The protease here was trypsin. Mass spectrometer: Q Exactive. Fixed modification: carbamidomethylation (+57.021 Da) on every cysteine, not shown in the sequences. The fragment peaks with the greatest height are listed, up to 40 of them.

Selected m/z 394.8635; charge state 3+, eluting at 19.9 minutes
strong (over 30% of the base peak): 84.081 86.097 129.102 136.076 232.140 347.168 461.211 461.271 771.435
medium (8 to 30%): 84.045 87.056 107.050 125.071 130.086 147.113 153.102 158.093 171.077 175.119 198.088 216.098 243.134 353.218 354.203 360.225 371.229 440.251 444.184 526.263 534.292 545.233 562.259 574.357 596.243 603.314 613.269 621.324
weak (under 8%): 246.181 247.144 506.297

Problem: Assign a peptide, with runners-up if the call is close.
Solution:
1. KLEYSTNDGR (prob. 99%)

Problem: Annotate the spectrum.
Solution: {"84.045": "imm(E-H2O)", "84.081": "imm(K-NH3)", "86.097": "imm(L/I)", "87.056": "imm(N)", "136.076": "imm(Y)", "158.093": "y1-NH3", "175.119": "y1", "198.088": "int TN-H2O", "216.098": "int TN", "232.140": "y2", "243.134": "int LE", "347.168": "y3", "353.218": "b3-H2O", "354.203": "b3-NH3", "371.229": "b3", "444.184": "y4-NH3", "461.211": "y4", "506.297": "a4", "534.292": "b4", "545.233": "y5-NH3", "562.259": "y5", "603.314": "b5-H2O", "621.324": "b5"}